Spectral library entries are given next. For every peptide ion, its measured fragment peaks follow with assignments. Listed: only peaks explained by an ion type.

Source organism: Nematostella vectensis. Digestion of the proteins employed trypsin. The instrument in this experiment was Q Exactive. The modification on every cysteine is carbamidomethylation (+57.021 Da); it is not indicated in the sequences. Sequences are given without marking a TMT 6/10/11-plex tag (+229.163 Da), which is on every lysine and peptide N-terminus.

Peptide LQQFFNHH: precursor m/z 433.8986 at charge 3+
<peaks>
mass 101.071; y 20.89; id imm. Q,
mass 110.071; y 47.97; id imm. H,
mass 120.081; y 100.00; id imm. F,
mass 156.076; y 37.77; id y(1),
mass 224.114; y 2.95; id int. NH-CO,
mass 230.170; y 17.00; id cleaved tag,
mass 252.108; y 14.86; id int. NH,
mass 275.124; y 17.09; id y(2)-H2O,
mass 293.135; y 6.49; id y(2),
mass 315.258; y 12.56; id a(1),
mass 343.253; y 41.58; id b(1),
mass 390.151; y 3.88; id y(3)-NH3,
mass 399.176; y 7.98; id int. FNH,
mass 407.177; y 5.04; id y(3),
mass 443.317; y 9.38; id a(2),
mass 454.285; y 6.01; id b(2)-NH3,
mass 471.312; y 41.60; id b(2),
mass 537.218; y 3.58; id y(4)-NH3,
mass 554.246; y 7.25; id y(4),
mass 571.375; y 6.02; id a(3),
mass 582.342; y 3.28; id b(3)-NH3,
mass 599.369; y 15.28; id b(3),
mass 701.314; y 1.58; id y(5),
mass 746.436; y 1.63; id b(4)
</peaks>
ID confidence: high, 99%